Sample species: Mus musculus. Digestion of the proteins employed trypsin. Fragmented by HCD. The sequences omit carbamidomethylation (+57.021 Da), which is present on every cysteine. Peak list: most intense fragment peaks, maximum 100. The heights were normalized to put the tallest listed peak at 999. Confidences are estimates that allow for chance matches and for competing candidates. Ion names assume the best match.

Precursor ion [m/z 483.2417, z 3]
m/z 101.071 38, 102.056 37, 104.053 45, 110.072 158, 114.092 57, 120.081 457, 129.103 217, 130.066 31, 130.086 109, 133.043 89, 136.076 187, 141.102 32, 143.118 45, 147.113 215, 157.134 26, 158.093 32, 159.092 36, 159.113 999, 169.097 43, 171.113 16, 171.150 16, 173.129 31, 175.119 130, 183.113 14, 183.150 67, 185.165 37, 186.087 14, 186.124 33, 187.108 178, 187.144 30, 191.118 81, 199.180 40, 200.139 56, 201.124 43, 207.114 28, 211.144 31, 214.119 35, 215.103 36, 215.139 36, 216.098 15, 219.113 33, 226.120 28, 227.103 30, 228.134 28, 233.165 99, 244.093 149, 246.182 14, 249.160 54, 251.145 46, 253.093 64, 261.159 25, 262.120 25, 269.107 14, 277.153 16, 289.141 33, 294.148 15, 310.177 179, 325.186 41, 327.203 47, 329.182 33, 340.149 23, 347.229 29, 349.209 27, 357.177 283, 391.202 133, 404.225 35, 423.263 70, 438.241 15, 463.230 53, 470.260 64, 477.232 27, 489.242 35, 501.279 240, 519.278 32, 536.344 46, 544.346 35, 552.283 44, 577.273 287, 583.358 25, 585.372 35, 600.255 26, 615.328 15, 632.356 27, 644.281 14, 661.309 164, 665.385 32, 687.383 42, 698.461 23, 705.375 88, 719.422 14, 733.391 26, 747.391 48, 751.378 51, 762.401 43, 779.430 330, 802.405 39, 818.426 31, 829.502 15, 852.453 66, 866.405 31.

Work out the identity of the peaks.
immonium H 110.072; immonium C(cam) 133.043; y1-NH3 158.093; y1 175.119; y5^2 251.145; b2 253.093; b5^2 289.141; y4 404.225; b4 463.230; y5 501.279; b5 577.273; y6-NH3 644.281; y6 661.309

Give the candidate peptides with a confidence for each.
- HDPLNPLCPGATR, 0.99
Another precursor seems to contribute: SVNELIYK (2+), giving y1 147.113; b2 187.108; y2 310.177; y3 423.263; y4 536.344; y5 665.385; y6 779.430